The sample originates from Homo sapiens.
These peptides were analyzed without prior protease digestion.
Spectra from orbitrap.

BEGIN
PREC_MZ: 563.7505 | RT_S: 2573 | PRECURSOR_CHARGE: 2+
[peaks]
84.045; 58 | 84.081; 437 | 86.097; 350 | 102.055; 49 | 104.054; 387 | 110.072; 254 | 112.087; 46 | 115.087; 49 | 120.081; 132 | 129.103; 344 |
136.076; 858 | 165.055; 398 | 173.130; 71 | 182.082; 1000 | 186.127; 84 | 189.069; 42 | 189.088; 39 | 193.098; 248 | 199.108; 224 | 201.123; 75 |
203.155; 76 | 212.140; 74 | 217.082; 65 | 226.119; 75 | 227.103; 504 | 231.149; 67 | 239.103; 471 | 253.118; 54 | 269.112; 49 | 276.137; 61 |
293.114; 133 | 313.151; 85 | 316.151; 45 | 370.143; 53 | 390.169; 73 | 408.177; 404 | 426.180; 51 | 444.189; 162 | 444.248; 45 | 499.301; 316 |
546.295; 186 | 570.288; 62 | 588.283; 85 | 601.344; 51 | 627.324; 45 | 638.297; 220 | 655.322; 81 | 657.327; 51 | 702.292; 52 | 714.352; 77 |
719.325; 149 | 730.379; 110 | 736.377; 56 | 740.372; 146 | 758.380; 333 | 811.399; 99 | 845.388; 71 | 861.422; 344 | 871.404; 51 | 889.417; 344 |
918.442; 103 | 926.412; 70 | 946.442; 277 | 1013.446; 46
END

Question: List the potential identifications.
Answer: KM[Oxidation]PQSMPEY (confident)

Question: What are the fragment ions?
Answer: imm(E-H2O) (84.045) | imm(K-NH3) (84.081) | imm(E) (102.055) | imm(M) (104.054) | imm(Y) (136.076) | y1 (182.082) | b2-CH4SO (212.140) | b2 (276.137) | y2-H2O (293.114) | int. PQS (313.151) | y3-H2O (390.169) | y3 (408.177) | int. PQSM (444.189) | b5 (588.283) | b6-CH4SO (655.322) | b6-NH3 (702.292) | b6 (719.325)
Likely interfering peptide: ALRDNSTMGY (2+, m/z 564.26): y2 (239.103) | y3 (370.143) | b7 (758.380) | b8 (889.417) | b9 (946.442)